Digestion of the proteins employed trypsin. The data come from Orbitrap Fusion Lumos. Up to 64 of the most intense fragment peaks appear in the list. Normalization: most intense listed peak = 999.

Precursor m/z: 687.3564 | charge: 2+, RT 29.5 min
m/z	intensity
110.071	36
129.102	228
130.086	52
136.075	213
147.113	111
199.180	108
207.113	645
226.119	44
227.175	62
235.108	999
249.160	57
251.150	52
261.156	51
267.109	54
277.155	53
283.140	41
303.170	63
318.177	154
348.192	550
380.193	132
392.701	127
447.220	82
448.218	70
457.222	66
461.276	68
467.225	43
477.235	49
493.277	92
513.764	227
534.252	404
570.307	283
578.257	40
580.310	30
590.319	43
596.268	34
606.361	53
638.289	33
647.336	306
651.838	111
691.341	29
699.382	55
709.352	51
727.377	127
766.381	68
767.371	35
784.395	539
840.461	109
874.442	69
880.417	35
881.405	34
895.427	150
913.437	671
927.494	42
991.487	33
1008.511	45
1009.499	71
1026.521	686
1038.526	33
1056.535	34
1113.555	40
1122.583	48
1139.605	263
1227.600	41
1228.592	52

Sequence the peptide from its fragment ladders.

The neutral mass is 1372.698 Da for the 2+ precursor at m/z 687.3564.

For the y series, read from the C-terminus and start from water plus a proton (19.018):
y1 147.113: +128.095 = K
y2 261.156: +114.043 = N
y3 318.177: +57.021 = G
y4 447.220: +129.043 = E
y5 534.252: +87.032 = S
y6 647.336: +113.084 = L/I
y7 784.395: +137.059 = H
y8 913.437: +129.042 = E
y9 1026.521: +113.084 = L/I
y10 1139.605: +113.084 = L/I
From: last y ion; to: whole peptide (MH+); difference: 234.10 = possibly A + Y, or F + S, or H + P (order not shown)

b series from the N-terminal end, starting value H+ (1.007):
b2 235.108: +234.101 = possibly A + Y, or F + S, or H + P (order not shown)
b3 348.192: +113.084 = L/I
b4 461.276: +113.084 = L/I
b5 590.319: +129.043 = E
b6 727.377: +137.058 = H
b7 840.461: +113.084 = L/I
b8 927.494: +87.033 = S
b9 1056.535: +129.041 = E
b10 1113.555: +57.020 = G
b11 1227.600: +114.045 = N
MH+ less water exceeds the last b ion by 128.09, corresponding to K

That gives [234.101]LLEHLSEGNK; these steps do not settle the rest. L = Leu or Ile.

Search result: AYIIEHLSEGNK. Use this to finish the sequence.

AY weighs 234.100, for the gap of 234.101.
Peptide mass: 1372.699 Da (calculated).

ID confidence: 99%
Peak identities: {"147.113": "y1 +K", "261.156": "y2 +N", "318.177": "y3 +G", "447.220": "y4 +E", "534.252": "y5 +S", "647.336": "y6 +L", "784.395": "y7 +H", "392.701": "y7^2", "913.437": "y8 +E", "457.222": "y8^2", "1026.521": "y9 +I", "513.764": "y9^2", "1139.605": "y10 +I", "570.307": "y10^2", "651.838": "y11^2 +Y", "235.108": "b2 +AY", "348.192": "b3 +I", "461.276": "b4 +I", "590.319": "b5 +E", "727.377": "b6 +H", "840.461": "b7 +L", "927.494": "b8 +S", "1056.535": "b9 +E", "1113.555": "b10 +G", "1227.600": "b11 +N", "129.102": "y1-18", "130.086": "y1-17", "766.381": "y7-18", "767.371": "y7-17", "895.427": "y8-18", "448.218": "y8-18^2", "1008.511": "y9-18", "1009.499": "y9-17", "1122.583": "y10-17", "1038.526": "b9-18", "207.113": "a2", "699.382": "a6", "199.180": "II-28 internal", "227.175": "II internal", "249.160": "YI-28 internal", "251.150": "HL internal", "267.109": "EH internal", "277.155": "YI internal", "380.193": "IEH internal", "467.225": "EHLS internal", "493.277": "IIEH internal", "110.071": "imm H", "136.075": "imm Y"}